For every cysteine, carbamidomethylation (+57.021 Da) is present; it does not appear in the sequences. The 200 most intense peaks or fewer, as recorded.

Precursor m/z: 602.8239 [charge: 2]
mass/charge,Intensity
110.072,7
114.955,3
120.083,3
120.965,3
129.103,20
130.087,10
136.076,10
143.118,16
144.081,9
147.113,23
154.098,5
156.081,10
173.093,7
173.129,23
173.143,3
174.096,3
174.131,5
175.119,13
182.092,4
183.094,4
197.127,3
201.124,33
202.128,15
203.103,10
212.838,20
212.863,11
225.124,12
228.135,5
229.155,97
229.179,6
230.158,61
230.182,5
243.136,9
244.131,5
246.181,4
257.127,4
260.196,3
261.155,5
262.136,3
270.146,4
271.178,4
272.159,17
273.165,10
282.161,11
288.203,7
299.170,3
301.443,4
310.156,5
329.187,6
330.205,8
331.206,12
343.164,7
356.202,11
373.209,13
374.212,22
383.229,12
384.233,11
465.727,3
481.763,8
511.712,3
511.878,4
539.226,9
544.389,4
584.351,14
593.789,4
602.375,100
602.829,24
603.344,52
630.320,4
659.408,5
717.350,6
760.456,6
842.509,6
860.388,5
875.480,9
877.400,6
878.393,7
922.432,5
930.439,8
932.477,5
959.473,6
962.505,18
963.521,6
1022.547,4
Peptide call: [+42.0106]-SLSDTDKAVVK
How sure: 99%
Modified residues: acetylation on the N-terminus | Precursor error: -1.2 ppm | Intensity explained: 24% | Backbone bonds with an ion: 8 of 10 | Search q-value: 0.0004 | Source protein: Hemoglobin subunit alpha (hbaa1, Q90487) | Species: Danio rerio | Neutral mass: 1203.633 Da | Order not shown by the fragments: S1-L2, K7-A8
Annotated peaks: 129.10 y1-H2O; 130.09 y1-NH3; 147.11 y1; 225.12 b2-H2O; 229.16 y2-NH3; 243.14 b2; 246.18 y2; 330.21 y6++; 481.76 y9++; 544.39 y5; 659.41 y6; 760.46 y7; 860.39 b8; 875.48 y8; 959.47 b9; 962.51 y9

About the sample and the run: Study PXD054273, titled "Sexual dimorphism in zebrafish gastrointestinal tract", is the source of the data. Sample from Danio rerio. Sample conditions: material: gastrointestinal tract. The digestion used trypsin. Tandem mass spectra were obtained on Q Exactive HF by means of HCD fragmentation.